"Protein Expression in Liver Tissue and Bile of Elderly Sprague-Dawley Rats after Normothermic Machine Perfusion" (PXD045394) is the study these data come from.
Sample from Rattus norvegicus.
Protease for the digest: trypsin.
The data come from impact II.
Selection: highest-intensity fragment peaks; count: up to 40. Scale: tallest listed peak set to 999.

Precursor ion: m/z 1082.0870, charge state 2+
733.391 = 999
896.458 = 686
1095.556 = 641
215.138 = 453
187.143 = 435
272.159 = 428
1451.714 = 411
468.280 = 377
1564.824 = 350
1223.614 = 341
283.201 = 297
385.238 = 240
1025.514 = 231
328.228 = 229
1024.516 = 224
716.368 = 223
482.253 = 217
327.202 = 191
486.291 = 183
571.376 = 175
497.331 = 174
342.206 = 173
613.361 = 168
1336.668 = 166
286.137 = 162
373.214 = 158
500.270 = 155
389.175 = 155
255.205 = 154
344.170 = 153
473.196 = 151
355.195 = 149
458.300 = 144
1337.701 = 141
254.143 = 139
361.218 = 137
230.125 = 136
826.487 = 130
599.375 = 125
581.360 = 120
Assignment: TLLTGLLDLQAQYPQFVSR
Confidence: 99%
Runners-up: none
PTMs: none
Formula: C99H159N25O29
Precursor neutral mass: 2162.159 Da
Order not fixed by the main ion series: T1-L2, L3-G5, D8-L9, P14-F16, V17-R19
Peak identities: 187.143 -> a2 | 215.138 -> b2 | 272.159 -> internal LTG | 361.218 -> y3 | 468.280 -> b5-H2O | 486.291 -> b5 | 571.376 -> a6 | 581.360 -> b6-H2O | 599.375 -> b6 | 716.368 -> y6-NH3 | 733.391 -> y6 | 896.458 -> y7 | 1024.516 -> y8 | 1025.514 -> y8 13C | 1095.556 -> y9 | 1223.614 -> y10 | 1451.714 -> y12 | 1564.824 -> y13